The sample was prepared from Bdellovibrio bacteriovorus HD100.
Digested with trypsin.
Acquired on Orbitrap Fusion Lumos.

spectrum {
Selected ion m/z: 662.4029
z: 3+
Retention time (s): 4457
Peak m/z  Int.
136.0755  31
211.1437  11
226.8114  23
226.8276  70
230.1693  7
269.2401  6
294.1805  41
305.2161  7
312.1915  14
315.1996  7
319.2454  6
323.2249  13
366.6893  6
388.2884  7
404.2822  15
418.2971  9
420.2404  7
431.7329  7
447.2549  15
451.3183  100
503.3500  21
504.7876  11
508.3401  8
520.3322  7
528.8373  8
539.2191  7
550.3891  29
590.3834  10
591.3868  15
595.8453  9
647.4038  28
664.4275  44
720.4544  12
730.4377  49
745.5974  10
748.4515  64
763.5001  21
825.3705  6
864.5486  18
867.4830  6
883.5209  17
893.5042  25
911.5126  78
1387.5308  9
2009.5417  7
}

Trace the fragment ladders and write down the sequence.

Since the precursor at m/z 662.4029 has charge 3+, its neutral mass is 1984.187 Da.

The y-ion series, read from the C-terminus, with a start of 19.018 (water plus a proton):
y1 451.3183: +432.3005 = K(+304.21)
y2 550.3891: +99.0708 = V
y3 664.4275: +114.0384 = N
y4 763.5001: +99.0726 = V
y5 864.5486: +101.0485 = T
From the last y ion to the whole peptide (MH+): 1120.65 = a gap, not read here

Reading from the N-terminal end, the b series starts at a proton (1.007):
b1 404.2822: +403.2749 = V with the terminal +304.21
b2 503.3500: +99.0678 = V
b3 590.3834: +87.0334 = S
b4 647.4038: +57.0204 = G
b5 748.4515: +101.0477 = T
b6 911.5126: +163.0611 = Y

b 911.5126 plus y 864.5486 differs from the neutral mass plus two protons by 210.14 = possibly L/I + P (order not shown)

Combined: [+304.2071]-VVSGTY[gap 210.14]TVNVK[+304.2071]. These steps give only the mass of each gap.

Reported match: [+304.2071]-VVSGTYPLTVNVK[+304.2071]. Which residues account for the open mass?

- PL: calculated 210.137, observed 210.14
The whole peptide comes to 1984.185 Da, against 1984.187 measured.

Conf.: firm, 99%
Ions assigned:
- 136.0755: Y immonium
- 211.1437: internal PL
- 294.1805: internal PLT-H2O
- 305.2161: intact tag
- 312.1915: internal PLT
- 404.2822: b1
- 451.3183: y1
- 503.3500: b2
- 528.8373: y7-H2O++
- 550.3891: y2
- 590.3834: b3
- 647.4038: b4
- 664.4275: y3
- 720.4544: a5
- 730.4377: b5-H2O
- 748.4515: b5
- 763.5001: y4
- 864.5486: y5
- 883.5209: a6
- 893.5042: b6-H2O
- 911.5126: b6